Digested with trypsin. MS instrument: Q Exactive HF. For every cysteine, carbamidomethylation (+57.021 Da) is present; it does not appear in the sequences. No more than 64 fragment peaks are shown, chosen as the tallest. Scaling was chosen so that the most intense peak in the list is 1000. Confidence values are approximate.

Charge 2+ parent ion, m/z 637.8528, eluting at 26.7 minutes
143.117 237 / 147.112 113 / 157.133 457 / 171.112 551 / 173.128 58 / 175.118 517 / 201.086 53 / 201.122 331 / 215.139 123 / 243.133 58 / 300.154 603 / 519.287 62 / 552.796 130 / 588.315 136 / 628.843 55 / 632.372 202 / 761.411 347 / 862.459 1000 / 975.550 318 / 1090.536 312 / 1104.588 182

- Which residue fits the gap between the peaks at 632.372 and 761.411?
  Subtraction gives 129.039, which matches the residue mass of glutamate (E) (129.043).

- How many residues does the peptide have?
  Residue count: 11.

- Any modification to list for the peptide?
  No, none.

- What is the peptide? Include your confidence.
  VAELTEIESKR
P(correct): 99%

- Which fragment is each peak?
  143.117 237 a2 / 147.112 113 ? / 157.133 457 ? / 171.112 551 b2 / 173.128 58 ? / 175.118 517 y1 / 201.086 53 internal AE / 201.122 331 ? / 215.139 123 internal LT / 243.133 58 internal EL / 300.154 603 b3 / 519.287 62 y4 / 552.796 130 y9 2+ / 588.315 136 y10 2+ / 628.843 55 p-H2O 2+ / 632.372 202 y5 / 761.411 347 y6 / 862.459 1000 y7 / 975.550 318 y8 / 1090.536 312 ? / 1104.588 182 y9

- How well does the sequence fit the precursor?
  Calc. m/z 637.8512, error +2.6 ppm.

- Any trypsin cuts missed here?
  1 left uncut: after K10.

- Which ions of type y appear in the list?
  y1, y4, y5, y6, y7, y8, y9 and y10.

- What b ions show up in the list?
  b2 and b3.